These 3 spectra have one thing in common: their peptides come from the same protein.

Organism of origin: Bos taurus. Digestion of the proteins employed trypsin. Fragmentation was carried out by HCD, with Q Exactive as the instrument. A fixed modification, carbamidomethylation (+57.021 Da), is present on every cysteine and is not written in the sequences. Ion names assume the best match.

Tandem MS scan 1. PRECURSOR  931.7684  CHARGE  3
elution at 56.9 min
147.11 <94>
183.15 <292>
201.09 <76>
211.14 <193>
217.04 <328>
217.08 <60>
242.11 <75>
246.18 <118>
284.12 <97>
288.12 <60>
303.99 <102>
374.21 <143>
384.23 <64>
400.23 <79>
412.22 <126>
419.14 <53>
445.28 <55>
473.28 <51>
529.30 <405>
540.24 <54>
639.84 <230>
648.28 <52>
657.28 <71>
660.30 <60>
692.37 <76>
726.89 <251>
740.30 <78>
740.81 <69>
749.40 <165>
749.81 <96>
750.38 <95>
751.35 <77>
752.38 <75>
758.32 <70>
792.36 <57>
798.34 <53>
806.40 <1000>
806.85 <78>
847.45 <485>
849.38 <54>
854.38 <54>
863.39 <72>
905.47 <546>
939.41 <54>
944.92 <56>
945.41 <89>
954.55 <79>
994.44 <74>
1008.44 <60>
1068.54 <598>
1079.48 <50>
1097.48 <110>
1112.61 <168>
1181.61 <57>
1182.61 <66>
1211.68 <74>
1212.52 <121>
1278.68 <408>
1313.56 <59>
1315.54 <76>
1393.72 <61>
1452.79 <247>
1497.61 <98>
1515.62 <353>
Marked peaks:
147.11  y1
246.18  y2
529.30  y5
692.37  y6
806.40  y8
905.47  y9
1068.54  y10
1181.61  y11
1278.68  y12
639.84  y12++
1393.72  y13
201.09  b2
288.12  b3
751.35  b7
939.41  b9
1097.48  b11
1212.52  b12
1313.56  b13
657.28  b13++
1515.62  b15
758.32  b15++
806.85  b16++
863.39  b17++
944.92  b18++
994.44  b19++
1008.44  b10-H2O
1079.48  b11-H2O
540.24  b11-H2O++
648.28  b13-H2O++
1497.61  b15-H2O
749.81  b15-NH3++
798.34  b16-NH3++
854.38  b17-H2O++
183.15  int(PI-CO)
211.14  int(PI)
217.08  int(ES)
284.12  int(PAD)
374.21  int(PIY)
419.14  int(DTSD)
473.28  int(PIYV)
1182.61  y11 isotope
Rank 1: AESPHTQSTSADTSDPIYVGGYPADVK
Estimated confidence: 99%
Next best: none

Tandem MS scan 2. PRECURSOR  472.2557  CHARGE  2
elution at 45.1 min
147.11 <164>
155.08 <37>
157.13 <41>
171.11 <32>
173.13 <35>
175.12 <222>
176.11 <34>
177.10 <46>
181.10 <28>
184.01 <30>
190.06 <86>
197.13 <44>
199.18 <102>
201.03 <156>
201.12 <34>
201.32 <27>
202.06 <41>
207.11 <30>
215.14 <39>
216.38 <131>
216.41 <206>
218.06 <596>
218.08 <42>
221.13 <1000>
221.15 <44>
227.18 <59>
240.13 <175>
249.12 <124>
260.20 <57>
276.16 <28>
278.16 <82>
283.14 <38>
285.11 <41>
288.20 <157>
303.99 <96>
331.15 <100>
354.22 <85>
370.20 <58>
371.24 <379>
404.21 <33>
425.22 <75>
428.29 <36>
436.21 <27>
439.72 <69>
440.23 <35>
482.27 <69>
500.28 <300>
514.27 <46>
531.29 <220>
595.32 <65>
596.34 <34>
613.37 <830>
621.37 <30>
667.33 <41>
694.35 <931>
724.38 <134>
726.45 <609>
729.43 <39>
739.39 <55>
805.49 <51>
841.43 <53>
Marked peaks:
175.12  y1
371.24  y3
500.28  y4
613.37  y5
726.45  y6
218.06  b2
331.15  b3
354.22  y3-NH3
482.27  y4-H2O
596.34  y5-NH3
190.06  a2
Rank 1: GCILEPVR
Estimated confidence: 99%
Next best: none

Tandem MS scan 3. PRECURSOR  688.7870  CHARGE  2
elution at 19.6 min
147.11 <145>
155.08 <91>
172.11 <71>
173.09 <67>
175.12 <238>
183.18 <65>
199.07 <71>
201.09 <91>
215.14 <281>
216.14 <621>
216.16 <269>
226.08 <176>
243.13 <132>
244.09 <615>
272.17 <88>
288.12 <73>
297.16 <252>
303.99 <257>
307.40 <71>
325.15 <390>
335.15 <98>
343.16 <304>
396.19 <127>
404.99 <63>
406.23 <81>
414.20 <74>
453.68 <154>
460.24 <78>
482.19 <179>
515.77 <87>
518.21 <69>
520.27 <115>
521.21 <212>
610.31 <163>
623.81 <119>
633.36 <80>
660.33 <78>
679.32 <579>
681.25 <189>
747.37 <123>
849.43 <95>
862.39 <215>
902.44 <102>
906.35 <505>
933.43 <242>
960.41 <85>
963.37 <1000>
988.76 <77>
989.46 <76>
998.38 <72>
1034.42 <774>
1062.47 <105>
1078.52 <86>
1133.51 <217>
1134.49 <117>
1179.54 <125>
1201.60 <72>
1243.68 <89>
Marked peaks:
175.12  y1
335.15  y2
521.21  y4
681.25  y5
906.35  y7
453.68  y7++
963.37  y8
482.19  y8++
1034.42  y9
244.09  b2
343.16  b3
414.20  b4
226.08  b2-H2O
325.15  b3-H2O
396.19  b4-H2O
155.08  int(GP)
Rank 1: ENVAGPQCGECR
Estimated confidence: 99%
Next best: none

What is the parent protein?
Basement membrane-specific heparan sulfate proteoglycan core protein (LAMA1, F1MEG3).